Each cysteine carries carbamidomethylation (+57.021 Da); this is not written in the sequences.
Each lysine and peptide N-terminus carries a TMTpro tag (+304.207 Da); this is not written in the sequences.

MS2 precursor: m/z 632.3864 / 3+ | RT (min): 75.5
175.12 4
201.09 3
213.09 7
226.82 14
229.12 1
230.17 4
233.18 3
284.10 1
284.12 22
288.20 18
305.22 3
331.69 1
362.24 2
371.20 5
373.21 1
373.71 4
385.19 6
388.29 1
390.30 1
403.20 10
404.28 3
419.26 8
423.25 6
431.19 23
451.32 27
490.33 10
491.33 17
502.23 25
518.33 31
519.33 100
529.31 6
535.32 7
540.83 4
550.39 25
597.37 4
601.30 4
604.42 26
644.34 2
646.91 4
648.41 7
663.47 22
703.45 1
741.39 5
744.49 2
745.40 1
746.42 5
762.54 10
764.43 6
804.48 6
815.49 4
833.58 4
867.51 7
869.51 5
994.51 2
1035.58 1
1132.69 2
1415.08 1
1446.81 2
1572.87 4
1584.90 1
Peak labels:
- 175.12: y1 +R
- 288.20: y2 +L
- 815.49: y7
- 540.83: b4++
- 597.37: b5++ +L
- 646.91: b6++ +V
- 703.45: b7++ +I
- 804.48: b9++ +SD
- 305.22: cleaved tag
First choice: EKVDLVISDLR
Reliability: 90%
PTMs: only the fixed ones
Chemical formula: C72[13C]14H149N17[15N]4O25
Mass error: -0.6 ppm
Intensity explained: 9%
Backbone bonds with an ion: 6 of 10
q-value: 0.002
Observed mass: 1894.137 Da
Order not shown by the fragments: E1-D4, S8-D9

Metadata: Enzymatic digestion was performed using trypsin. The experiment used Orbitrap Fusion Lumos as its mass spectrometer.